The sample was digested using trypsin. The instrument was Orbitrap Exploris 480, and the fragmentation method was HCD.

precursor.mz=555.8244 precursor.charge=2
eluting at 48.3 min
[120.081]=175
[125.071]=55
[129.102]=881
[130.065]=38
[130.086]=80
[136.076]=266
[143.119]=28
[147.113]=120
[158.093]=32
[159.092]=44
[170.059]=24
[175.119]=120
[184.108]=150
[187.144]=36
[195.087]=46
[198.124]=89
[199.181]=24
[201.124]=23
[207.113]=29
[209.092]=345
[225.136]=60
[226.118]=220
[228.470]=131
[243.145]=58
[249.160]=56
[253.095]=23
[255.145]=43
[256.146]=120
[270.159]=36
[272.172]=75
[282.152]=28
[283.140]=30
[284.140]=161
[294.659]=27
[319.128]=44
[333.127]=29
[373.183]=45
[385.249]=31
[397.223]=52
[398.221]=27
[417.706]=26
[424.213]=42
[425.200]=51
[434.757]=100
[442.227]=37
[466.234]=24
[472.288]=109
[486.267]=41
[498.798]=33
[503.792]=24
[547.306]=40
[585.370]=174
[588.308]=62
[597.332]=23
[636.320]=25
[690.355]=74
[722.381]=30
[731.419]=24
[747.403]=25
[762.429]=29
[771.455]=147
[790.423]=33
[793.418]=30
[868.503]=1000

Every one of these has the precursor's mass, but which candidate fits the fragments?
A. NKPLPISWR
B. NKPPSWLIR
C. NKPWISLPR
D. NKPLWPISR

Option C. Count of matched b and y ions: 6 for A, 6 for B, 10 for C and 7 for D.

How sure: very high
What each peak is: 175.119 y1; 272.172 y2; 385.249 y3; 472.288 y4; 585.370 y5; 771.455 y6; 868.503 y7; 434.757 y7 2+; 498.798 y8 2+; 243.145 b2; 158.093 y1-NH3; 255.145 y2-NH3; 225.136 b2-H2O; 226.118 b2-NH3; 547.306 prec-NH3 2+; 397.223 internal PWI; 159.092 W immonium